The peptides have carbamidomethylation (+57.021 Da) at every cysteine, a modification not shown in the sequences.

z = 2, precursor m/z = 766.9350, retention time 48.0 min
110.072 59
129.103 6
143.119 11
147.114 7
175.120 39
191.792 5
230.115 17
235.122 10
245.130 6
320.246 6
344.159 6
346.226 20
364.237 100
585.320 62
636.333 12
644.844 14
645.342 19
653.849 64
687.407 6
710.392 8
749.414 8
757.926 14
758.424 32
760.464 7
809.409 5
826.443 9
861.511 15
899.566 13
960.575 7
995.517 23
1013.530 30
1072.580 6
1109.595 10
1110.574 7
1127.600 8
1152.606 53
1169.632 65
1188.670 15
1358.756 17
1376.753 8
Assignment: LLHPFVFGQYRR, 0.99
Mods: none
Formula: C74H109N21O15
Observed mass: 1531.855 Da
Annotated peaks:
364.237 b3
1169.632 y9
653.849 y10++
585.320 y9++
110.072 immonium H
1152.606 y9-NH3
175.120 y1
758.424 p-NH3++
346.226 b3-H2O
645.342 y10-NH3++
1358.756 b11
757.926 p-H2O++
235.122 HP internal
826.443 y6
710.392 y11++
1072.580 y8
245.130 PF internal
809.409 y6-NH3

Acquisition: Sample: Homo sapiens. Digestion protease: trypsin. Fragmentation mode: HCD.